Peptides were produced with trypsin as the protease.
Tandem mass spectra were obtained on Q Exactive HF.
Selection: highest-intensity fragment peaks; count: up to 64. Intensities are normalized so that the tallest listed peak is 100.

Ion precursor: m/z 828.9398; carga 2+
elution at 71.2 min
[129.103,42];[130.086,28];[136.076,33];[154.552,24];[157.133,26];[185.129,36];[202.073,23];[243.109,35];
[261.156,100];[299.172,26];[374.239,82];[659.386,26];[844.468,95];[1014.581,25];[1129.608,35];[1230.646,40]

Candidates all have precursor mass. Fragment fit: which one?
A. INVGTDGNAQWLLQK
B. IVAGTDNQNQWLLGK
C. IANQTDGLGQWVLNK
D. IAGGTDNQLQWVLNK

C
Ion types: b and y; matched: 0 for A, 0 for B, 9 for C and 5 for D.

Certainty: 0.99
Labelled peaks: [(261.156, "y2 +NK"), (374.239, "y3 +L"), (659.386, "y5 +WV"), (844.468, "y7 +GQ"), (1014.581, "y9 +GL"), (1129.608, "y10 +D"), (1230.646, "y11 +T"), (185.129, "b2 +IA"), (299.172, "b3 +N"), (129.103, "y1-H2O"), (130.086, "y1-NH3"), (157.133, "a2"), (243.109, "internal NQ")]